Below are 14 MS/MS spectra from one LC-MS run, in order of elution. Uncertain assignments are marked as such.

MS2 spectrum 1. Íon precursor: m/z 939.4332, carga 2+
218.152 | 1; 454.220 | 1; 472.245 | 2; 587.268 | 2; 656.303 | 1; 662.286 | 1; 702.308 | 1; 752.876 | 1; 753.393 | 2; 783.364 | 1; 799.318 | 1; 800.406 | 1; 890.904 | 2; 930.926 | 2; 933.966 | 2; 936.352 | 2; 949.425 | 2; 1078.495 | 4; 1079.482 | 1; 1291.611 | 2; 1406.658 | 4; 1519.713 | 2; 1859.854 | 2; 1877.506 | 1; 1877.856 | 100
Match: DDKIDNVESSLEDEAAK, probability 90%
Error: -1.0 ppm
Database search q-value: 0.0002
Order not shown by the fragments: D1-K3, N6-V7, E8-A15, A16-K17
Ion assignments: 218.152 y2; 472.245 b4; 587.268 b5; 783.364 b7-NH3; 930.926 precursor-NH3++; 1078.495 y10; 1291.611 y12; 1406.658 y13; 1519.713 y14

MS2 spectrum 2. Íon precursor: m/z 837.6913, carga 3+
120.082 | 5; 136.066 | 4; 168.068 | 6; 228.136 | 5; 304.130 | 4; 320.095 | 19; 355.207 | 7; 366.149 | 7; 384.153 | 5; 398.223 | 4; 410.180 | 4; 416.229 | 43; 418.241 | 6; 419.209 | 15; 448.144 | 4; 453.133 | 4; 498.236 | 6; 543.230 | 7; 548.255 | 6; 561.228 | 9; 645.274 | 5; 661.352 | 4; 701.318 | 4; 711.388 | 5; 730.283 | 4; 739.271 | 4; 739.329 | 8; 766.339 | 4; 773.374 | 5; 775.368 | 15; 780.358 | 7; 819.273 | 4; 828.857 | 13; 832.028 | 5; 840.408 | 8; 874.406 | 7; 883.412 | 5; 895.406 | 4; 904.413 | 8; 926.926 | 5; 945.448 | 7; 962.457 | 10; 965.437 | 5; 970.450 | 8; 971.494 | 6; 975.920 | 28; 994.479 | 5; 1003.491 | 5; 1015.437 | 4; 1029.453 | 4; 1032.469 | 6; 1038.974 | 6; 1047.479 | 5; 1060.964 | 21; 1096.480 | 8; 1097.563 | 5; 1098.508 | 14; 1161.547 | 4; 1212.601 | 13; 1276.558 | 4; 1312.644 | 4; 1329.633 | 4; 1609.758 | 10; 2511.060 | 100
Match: GDM(+15.99)AGLSSS(+79.97)PHVDGSLENLEPM(+15.99)R, probability 75% or GDM(+15.99)AGLSS(+79.97)SPHVDGSLENLEPM(+15.99)R, probability 25%
Ion assignments (first sequence): 320.095 b3; 355.207 y3-CH4SO; 419.209 y3; 448.144 b5; 543.230 b6-H2O; 548.255 y4; 561.228 b6; 775.368 y6; 832.028 precursor-NH3+++; 883.412 y16-H3PO4++; 904.413 y7; 926.926 y17-H3PO4++; 975.920 y17++; 1032.469 y18++; 1047.479 y20-H3PO4++; 1060.964 y19++; 1096.480 y20++; 1161.547 y10; 1276.558 y11; 1609.758 y14

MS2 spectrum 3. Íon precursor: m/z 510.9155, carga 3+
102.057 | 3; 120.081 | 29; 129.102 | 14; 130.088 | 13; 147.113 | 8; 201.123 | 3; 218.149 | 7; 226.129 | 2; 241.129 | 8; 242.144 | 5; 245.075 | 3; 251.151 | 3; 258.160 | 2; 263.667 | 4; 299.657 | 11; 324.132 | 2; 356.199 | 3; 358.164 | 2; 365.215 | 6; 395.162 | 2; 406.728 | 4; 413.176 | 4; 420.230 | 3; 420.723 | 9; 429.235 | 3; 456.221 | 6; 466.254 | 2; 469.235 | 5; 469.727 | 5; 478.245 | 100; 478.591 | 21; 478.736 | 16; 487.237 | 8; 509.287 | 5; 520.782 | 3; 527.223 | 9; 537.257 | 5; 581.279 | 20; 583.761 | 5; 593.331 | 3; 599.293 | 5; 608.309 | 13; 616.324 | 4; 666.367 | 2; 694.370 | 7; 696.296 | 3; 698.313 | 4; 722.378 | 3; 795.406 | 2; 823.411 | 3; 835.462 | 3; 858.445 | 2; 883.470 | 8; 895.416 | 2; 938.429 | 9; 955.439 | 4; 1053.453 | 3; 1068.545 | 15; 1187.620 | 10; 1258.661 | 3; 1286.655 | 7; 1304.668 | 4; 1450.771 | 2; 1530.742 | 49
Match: TRS(+79.97)RDLEDLFAK, probability 98%
Error: +0.5 ppm
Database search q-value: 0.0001
Order not shown by the fragments: T1-R2, S3-D5
Ion assignments: 120.081 F immonium; 129.102 y1-H2O; 130.088 y1-NH3; 147.113 y1; 201.123 y2-NH3; 218.149 y2; 241.129 b2-NH3; 242.144 b4-H3PO4++; 258.160 b2; 299.657 b5-H3PO4++; 356.199 b6-H3PO4++; 358.164 internal DLE; 365.215 y3; 420.723 b7-H3PO4++; 527.223 b8++; 583.761 b9++; 593.331 y5; 608.309 b10-H3PO4++; 666.367 y11-H3PO4++; 696.296 b5; 722.378 y6; 835.462 y7; 1053.453 b8; 1068.545 b9-H3PO4; 1286.655 b11-H3PO4; 1530.742 precursor

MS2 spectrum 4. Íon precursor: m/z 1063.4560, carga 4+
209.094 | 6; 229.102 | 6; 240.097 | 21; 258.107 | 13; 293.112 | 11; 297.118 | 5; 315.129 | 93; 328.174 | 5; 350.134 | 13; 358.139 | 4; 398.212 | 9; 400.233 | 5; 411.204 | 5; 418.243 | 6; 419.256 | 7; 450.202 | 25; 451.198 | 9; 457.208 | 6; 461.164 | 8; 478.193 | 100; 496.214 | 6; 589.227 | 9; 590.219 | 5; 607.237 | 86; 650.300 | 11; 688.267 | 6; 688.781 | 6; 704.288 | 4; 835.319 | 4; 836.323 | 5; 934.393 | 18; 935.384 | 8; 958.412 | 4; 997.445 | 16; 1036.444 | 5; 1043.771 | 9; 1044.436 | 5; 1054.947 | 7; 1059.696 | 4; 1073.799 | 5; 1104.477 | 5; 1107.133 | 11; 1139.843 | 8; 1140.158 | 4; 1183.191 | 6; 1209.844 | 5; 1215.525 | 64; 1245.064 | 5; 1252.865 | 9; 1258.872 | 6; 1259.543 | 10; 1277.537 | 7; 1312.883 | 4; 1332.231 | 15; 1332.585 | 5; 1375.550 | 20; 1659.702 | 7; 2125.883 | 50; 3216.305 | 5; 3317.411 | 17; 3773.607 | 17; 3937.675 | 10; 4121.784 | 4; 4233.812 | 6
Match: (+42.01)-SQGYEPMVTSGEQQTGLTTAESADHIDPNS(+79.97)PSYHDGGHK, probability 90%
Error: +3.3 ppm
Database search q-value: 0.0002
Order not shown by the fragments: G11-D27, P28-S30, P31-Y33, H34-D35, G36-K39
Ion assignments: 240.097 b2-H2O; 258.107 b2; 293.112 internal YE; 297.118 b3-H2O; 315.129 b3; 350.134 internal GYE; 398.212 y4; 457.208 internal EPMV; 461.164 b4-NH3; 478.193 b4; 496.214 y5-NH3; 589.227 b5-H2O; 590.219 b5-NH3; 607.237 b5; 650.300 y6; 688.267 y12++; 704.288 b6; 835.319 b7; 934.393 b8; 958.412 y18-H3PO4++; 997.445 y9; 1043.771 y29+++; 1104.477 b10-H2O; 1183.191 y33+++; 1215.525 y34+++; 1312.883 y36+++; 1375.550 y12; 2125.883 precursor++; 3216.305 y30; 3317.411 y31; 3773.607 y35; 4121.784 y38

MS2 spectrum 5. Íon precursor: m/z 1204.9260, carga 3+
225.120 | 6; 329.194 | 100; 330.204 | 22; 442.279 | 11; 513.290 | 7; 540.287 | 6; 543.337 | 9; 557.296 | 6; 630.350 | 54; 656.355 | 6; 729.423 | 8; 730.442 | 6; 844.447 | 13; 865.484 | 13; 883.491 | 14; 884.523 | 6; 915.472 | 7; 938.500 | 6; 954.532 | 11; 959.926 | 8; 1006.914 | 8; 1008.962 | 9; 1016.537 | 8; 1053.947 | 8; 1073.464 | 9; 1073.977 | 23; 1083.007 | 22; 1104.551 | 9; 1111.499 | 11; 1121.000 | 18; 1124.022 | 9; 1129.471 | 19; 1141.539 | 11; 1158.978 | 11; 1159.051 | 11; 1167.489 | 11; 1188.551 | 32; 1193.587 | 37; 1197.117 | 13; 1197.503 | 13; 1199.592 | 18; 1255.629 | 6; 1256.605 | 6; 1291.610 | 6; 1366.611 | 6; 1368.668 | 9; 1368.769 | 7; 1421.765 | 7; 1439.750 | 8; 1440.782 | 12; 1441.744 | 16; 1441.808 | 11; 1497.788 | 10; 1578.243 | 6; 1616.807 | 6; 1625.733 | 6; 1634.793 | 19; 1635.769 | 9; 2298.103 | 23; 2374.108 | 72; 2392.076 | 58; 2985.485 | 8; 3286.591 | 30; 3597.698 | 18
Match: ELQSVVNLATEALAGTGM(+15.99)ELSDYTSTADVSTLPGR, probability 90%
Error: +1.4 ppm
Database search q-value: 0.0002
Order not shown by the fragments: E1-V5, N7-L8, T10-A12, L13-A14, G15-S25, S30-T31, P33-R35
Ion assignments: 225.120 b2-H2O; 329.194 y3; 442.279 y4; 557.296 b5; 630.350 y6; 656.355 b6; 729.423 y7; 844.447 y8; 865.484 b8-H2O; 883.491 b8; 915.472 y9; 954.532 b9; 1016.537 y10; 1255.629 b12; 1421.765 b14-H2O; 1439.750 b14; 2392.076 b23-NH3

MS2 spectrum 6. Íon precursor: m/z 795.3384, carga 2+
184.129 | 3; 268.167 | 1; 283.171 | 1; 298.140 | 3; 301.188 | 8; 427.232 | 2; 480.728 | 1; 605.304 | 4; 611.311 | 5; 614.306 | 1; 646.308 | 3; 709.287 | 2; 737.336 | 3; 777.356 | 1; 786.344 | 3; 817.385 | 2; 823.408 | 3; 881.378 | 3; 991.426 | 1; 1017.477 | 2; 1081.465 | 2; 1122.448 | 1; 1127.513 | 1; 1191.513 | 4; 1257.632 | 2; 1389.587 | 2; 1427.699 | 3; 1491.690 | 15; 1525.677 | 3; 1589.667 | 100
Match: (+42.01)-SAPLGHM(+15.99)EPSGS(+79.97)PGK, probability 95%
Error: +1.9 ppm
Order not shown by the fragments: S1-A2, L4-G5, M7-E8, P9-S12, P13-K15
Ion assignments: 268.167 internal PLG; 298.140 b3; 301.188 y3; 427.232 y5-H3PO4; 605.304 b6; 611.311 y7-H3PO4; 646.308 y13-H3PO4++; 709.287 y7; 786.344 precursor-H2O++; 817.385 b8-CH4SO; 881.378 b8; 1081.465 y11-H3PO4; 1122.448 y10; 1191.513 b12-H3PO4; 1389.587 y13; 1589.667 precursor

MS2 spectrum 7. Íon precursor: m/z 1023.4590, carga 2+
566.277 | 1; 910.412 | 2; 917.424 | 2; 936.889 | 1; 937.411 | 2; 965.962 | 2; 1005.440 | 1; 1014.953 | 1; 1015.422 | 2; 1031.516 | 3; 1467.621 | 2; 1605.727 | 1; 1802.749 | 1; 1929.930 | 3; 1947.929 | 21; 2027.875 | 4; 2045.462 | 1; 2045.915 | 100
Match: ERYAS(+79.97)GRDPEAYNNVPK, probability 60% or other, probability 40%
Ion assignments: 917.424 b8-H3PO4; 1014.953 precursor-NH3++; 1031.516 y9; 1605.727 b14-H3PO4; 1802.749 b15; 2045.915 precursor

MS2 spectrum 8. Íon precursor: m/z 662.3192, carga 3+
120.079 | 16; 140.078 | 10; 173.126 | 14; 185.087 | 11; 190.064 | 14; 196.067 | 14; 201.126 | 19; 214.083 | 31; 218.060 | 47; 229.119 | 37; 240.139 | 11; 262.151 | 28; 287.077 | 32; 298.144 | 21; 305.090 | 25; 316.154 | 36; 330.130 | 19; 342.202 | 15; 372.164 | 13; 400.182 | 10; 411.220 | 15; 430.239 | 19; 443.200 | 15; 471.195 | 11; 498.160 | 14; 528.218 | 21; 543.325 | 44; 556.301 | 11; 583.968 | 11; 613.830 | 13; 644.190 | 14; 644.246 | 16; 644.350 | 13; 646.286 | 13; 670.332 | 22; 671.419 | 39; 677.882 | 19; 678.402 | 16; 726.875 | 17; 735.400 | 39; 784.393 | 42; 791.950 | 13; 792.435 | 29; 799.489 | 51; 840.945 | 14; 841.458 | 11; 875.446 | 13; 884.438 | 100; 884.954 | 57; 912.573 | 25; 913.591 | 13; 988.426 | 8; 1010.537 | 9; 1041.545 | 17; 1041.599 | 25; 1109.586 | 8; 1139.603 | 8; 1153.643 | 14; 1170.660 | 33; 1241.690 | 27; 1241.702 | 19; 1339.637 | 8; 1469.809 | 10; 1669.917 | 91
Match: GC(+57.02)SLDLAEELQKLS(+79.97)VSR, probability 85% or GC(+57.02)SLDLAEELQKLSVS(+79.97)R, probability 10%
Error: +1.1 ppm
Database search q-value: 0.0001
Order not shown by the fragments: G1-C2, A7-E9, L10-L13, S14-V15, S16-R17
Ion assignments (first sequence): 190.064 a2; 218.060 b2; 229.119 internal LD; 262.151 y2; 287.077 b3-H2O; 305.090 b3; 330.130 internal AEE; 342.202 internal LDL; 430.239 y4-H3PO4; 528.218 y4; 543.325 y5-H3PO4; 646.286 b6; 670.332 y11++; 671.419 y6-H3PO4; 677.882 y12-H3PO4++; 726.875 y12++; 735.400 y13-H3PO4++; 784.393 y13++; 791.950 y14-H3PO4++; 799.489 y7-H3PO4; 840.945 y14++; 875.446 y15-H2O++; 884.438 y15++; 912.573 y8-H3PO4; 1010.537 y8; 1041.599 y9-H3PO4; 1170.660 y10-H3PO4; 1241.690 y11-H3PO4; 1339.637 y11; 1469.809 y13-H3PO4; 1669.917 y15-H3PO4

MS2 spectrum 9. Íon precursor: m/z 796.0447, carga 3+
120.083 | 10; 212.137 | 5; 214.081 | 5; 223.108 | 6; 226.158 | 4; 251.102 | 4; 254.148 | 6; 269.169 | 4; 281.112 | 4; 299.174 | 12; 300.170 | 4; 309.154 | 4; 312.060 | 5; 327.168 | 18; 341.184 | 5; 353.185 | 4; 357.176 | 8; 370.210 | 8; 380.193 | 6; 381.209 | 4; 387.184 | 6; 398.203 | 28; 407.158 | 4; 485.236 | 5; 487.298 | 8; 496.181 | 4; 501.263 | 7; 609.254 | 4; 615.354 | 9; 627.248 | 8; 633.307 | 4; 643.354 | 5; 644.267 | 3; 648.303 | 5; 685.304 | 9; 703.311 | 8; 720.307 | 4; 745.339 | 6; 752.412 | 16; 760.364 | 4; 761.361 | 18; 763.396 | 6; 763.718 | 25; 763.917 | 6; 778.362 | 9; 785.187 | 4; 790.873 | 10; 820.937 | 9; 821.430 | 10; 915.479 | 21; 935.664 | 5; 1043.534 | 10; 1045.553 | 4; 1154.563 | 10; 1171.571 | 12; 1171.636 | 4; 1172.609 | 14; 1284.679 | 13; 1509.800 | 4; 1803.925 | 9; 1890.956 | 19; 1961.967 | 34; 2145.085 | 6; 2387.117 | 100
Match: S(+79.97)GSLASYDQLLQQYHQAQLR, probability 55% or SGS(+79.97)LASYDQLLQQYHQAQLR, probability 40%
Ion assignments (first sequence): 214.081 b3-H3PO4; 312.060 b3; 327.168 b4-H3PO4; 357.176 internal DQL; 370.210 internal LQQ; 398.203 b5-H3PO4; 407.158 internal YDQ; 485.236 b6-H3PO4; 487.298 y4; 496.181 b5; 615.354 y5; 648.303 b7-H3PO4; 752.412 y6; 763.396 precursor-H3PO4+++; 820.937 y13++; 915.479 y7; 1043.534 y8; 1154.563 y9-NH3; 1284.679 y10; 1803.925 y14; 1890.956 y15; 1961.967 y16; 2145.085 y18-NH3

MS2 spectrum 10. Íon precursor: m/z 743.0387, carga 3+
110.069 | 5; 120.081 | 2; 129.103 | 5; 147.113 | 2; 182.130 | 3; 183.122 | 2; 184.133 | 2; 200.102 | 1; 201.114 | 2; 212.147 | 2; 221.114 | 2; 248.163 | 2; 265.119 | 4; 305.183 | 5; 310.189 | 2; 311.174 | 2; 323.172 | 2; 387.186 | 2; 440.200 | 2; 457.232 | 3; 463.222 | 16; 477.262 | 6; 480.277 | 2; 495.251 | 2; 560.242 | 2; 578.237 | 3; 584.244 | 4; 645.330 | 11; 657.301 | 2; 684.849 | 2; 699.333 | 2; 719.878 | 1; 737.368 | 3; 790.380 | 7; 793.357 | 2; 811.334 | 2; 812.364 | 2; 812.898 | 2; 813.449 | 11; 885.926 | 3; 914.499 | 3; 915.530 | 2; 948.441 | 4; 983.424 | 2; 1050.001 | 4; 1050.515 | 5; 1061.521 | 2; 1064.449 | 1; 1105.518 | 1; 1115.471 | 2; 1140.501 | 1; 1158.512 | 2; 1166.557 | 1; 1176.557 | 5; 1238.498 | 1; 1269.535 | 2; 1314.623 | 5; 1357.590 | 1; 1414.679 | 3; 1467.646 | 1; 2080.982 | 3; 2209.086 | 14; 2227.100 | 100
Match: KAQEFADTGIDHTAPPATAGTK, probability 99%
Error: +1.2 ppm
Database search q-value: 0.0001
Order not shown by the fragments: A2-E4, F5-D7, T8-G9, A14-A17, T18-A19
Ion assignments: 110.069 H immonium; 120.081 F immonium; 129.103 y1-H2O; 147.113 y1; 182.130 b2-H2O; 248.163 y2; 305.183 y3; 310.189 b3-H2O; 311.174 b3-NH3; 387.186 internal DTGI; 457.232 b4; 477.262 y5; 657.301 b12++; 699.333 b13-NH3++; 737.368 precursor-NH3+++; 790.380 b7; 813.449 y9; 885.926 y18++; 914.499 y10; 948.441 b9; 1050.001 y21++; 1061.521 b10; 1166.557 y12; 1176.557 b11; 1414.679 b13; 2080.982 b21; 2227.100 precursor

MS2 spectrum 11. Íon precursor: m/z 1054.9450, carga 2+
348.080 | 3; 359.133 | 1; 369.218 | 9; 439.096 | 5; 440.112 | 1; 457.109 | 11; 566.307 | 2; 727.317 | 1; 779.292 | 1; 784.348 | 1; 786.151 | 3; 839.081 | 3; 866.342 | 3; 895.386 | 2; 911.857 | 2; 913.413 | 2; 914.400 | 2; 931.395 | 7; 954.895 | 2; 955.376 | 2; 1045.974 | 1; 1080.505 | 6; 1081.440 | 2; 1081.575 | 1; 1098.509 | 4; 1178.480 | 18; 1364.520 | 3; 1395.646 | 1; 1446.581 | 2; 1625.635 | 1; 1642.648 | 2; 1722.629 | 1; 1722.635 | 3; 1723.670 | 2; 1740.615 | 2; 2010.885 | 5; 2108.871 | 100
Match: SLSVGGDEGEPSQSDQS(+79.97)PPR, probability 85% or other, probability 15%
Error: +2.8 ppm
Order not shown by the fragments: S1-L2, S3-V4, G5-E10, S12-Q13, S14-S17, P18-R20
Ion assignments: 369.218 y3; 566.307 y5-H3PO4; 727.317 b8-H2O; 784.348 b9-H2O; 866.342 y7; 931.395 b10; 954.895 y18++; 1080.505 y10-H3PO4; 1081.440 y9; 1178.480 y10; 1722.635 y16; 2108.871 precursor

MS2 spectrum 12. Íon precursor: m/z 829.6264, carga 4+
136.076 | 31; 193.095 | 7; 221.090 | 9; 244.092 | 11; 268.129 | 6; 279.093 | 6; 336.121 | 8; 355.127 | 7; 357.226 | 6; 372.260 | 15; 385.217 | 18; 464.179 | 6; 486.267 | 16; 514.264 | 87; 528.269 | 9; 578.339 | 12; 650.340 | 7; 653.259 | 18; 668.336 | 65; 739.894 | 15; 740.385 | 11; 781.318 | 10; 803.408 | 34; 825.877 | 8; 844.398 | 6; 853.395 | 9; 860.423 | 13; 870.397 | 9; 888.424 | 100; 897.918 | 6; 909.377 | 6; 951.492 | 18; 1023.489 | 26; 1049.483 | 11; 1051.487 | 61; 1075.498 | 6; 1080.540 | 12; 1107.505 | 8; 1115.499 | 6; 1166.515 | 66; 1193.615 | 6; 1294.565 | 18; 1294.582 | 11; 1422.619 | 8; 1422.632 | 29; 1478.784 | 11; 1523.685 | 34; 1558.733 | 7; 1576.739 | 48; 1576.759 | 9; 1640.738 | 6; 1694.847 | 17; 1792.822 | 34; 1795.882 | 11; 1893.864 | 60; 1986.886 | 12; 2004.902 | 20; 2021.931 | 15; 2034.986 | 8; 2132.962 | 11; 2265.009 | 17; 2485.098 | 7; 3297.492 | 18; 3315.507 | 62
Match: RVEEPGYGYDQQTSEPTSLESGTQHS(+79.97)PKK, probability 95%
Error: +1.1 ppm
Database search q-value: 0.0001
Order not shown by the fragments: R1-E3, P5-G6, P16-E20, S21-S26, P27-K29
Ion assignments: 136.076 Y immonium; 244.092 internal DQ; 336.121 internal GYD; 357.226 a3; 372.260 y3; 385.217 b3; 464.179 internal GYDQ; 486.267 a4; 514.264 b4; 528.269 internal PTSLE; 578.339 y5-H3PO4; 653.259 internal PGYGYD; 668.336 b6; 844.398 y15-H2O++; 853.395 y15++; 860.423 a8; 888.424 b8; 1023.489 a9; 1049.483 y9; 1051.487 b9; 1075.498 y19++; 1080.540 y10-H3PO4; 1166.515 b10; 1294.565 b11; 1422.632 b12; 1523.685 b13; 1558.733 y14-H2O; 1576.739 y14; 1694.847 y16-H3PO4; 1792.822 y16; 1795.882 y17-H3PO4; 1893.864 y17; 2004.902 y18-NH3; 2021.931 y18; 2132.962 y19-NH3; 2265.009 y20; 2485.098 y22; 3315.507 precursor

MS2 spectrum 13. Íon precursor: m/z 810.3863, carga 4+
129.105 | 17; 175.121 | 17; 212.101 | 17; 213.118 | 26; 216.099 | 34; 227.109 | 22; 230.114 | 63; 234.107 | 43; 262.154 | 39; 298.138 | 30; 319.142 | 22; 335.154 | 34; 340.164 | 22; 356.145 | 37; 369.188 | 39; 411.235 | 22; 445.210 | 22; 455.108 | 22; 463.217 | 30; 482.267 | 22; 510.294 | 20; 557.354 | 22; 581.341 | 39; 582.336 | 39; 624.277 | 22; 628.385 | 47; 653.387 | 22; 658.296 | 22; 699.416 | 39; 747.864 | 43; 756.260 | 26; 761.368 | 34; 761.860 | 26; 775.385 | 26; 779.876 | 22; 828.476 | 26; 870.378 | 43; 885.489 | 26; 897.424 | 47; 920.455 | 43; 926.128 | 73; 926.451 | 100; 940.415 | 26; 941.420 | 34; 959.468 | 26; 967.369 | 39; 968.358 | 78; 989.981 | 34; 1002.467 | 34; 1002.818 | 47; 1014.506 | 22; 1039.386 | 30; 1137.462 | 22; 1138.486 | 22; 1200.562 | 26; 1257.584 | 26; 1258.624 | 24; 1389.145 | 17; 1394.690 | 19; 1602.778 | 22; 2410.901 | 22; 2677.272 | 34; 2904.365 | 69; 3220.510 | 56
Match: RSSLLAAEGEGEGHVDGQGKPEEATNGVQTQS, probability 90%
Error: +0.8 ppm
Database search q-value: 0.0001
Order not shown by the fragments: R1-A6, E8-G9, G11-E12, V15-Q18, G19-K20, P21-G27, Q31-S32
Ion assignments: 216.099 y2-H2O; 234.107 y2; 335.154 y3; 356.145 internal PEE; 411.235 internal QGKP; 445.210 y4-H2O; 463.217 y4; 628.385 b6; 699.416 b7; 885.489 b9; 897.424 b18++; 989.981 b20++; 1002.467 b30+++; 1014.506 b10; 1200.562 b12; 1257.584 b13; 1389.145 y28-H2O++; 1394.690 b14; 2677.272 b27; 2904.365 b29

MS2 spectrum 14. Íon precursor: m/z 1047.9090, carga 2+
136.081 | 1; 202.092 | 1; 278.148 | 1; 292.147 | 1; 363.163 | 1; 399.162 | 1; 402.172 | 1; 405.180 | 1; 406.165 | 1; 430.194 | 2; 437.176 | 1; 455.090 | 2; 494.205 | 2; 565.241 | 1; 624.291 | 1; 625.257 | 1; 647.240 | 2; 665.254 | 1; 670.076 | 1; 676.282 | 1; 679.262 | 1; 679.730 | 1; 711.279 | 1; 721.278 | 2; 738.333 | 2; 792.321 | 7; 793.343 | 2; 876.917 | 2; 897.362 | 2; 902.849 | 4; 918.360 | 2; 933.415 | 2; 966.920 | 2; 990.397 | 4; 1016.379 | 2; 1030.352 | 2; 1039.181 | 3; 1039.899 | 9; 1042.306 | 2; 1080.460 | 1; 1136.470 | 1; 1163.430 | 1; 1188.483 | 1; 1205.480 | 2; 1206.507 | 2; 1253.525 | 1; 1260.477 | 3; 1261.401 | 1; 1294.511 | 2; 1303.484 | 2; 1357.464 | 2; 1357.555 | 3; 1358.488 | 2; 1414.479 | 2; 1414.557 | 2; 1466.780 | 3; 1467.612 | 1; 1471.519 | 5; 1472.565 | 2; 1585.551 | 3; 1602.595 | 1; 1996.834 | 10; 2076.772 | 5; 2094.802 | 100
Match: YQAFNGGPPM(+15.99)GS(+79.97)PSNGM(+15.99)DR, probability 90%
Error: +3.0 ppm
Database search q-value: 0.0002
Order not shown by the fragments: Y1-A3, P8-G11, P13-N15, M17-R19
Ion assignments: 363.163 b3; 437.176 y3; 494.205 y4; 721.278 b7-NH3; 738.333 b7; 792.321 y7; 918.360 y9-H3PO4; 1136.470 b11; 1205.480 b12-H3PO4; 1303.484 b12; 1357.464 y12; 1414.479 y13; 1471.519 y14; 1585.551 y15

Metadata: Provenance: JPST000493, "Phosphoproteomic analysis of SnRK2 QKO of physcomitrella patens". Recorded for this sample: organism: Physcomitrella patens. Digestion enzyme: trypsin. MS/MS acquired on TripleTOF 5600.